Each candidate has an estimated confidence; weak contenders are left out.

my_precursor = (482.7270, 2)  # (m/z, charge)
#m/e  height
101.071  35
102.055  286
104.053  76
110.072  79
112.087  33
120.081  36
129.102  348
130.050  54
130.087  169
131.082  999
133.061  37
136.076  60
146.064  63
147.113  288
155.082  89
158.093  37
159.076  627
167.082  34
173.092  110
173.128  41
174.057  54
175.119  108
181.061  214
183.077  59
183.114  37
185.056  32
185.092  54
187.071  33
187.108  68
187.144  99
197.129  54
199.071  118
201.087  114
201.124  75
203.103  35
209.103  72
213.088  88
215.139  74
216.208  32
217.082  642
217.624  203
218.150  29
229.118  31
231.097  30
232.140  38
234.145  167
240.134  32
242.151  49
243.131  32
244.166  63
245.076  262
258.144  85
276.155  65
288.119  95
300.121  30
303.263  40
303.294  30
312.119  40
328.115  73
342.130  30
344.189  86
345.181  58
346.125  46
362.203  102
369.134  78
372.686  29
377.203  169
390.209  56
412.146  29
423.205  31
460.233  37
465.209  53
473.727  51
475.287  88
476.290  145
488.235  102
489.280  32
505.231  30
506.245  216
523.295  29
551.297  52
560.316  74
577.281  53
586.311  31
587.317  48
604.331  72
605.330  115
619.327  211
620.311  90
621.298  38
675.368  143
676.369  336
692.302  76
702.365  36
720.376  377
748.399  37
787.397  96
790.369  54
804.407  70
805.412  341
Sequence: DETLETEK
Confidence: 0.99
Competing matches: none
Modified residues: none; Error: -0.2 ppm; Share of listed intensity explained: 31%; Bonds covered: 6 of 7; Organism: Homo sapiens; Observed mass: 963.439 Da
Peaks accounted for:
147.113: y1
276.155: y2
377.203: y3
506.245: y4
619.327: y5
720.376: y6
245.076: b2
346.125: b3
129.102: y1-H2O
130.087: y1-NH3
258.144: y2-H2O
488.235: y4-H2O
702.365: y6-H2O
328.115: b3-H2O
217.082: a2
102.055: Imm-E
Likely interfering peptide: SAEAELQSK, charge 2, m/z 481.74; its peaks: b2 159.076, y2 234.145, b3 288.119, y3 362.203, y4 475.287, y5 604.331, y6 675.368, y7 804.407

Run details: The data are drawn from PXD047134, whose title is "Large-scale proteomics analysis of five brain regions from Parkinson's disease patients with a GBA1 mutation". Organism: Homo sapiens. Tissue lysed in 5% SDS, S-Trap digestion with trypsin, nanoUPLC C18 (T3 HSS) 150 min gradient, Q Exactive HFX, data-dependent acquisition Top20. The sample: material: brain tissue; clinical group: control. Enzyme used for proteolysis: trypsin. Fragmentation by HCD.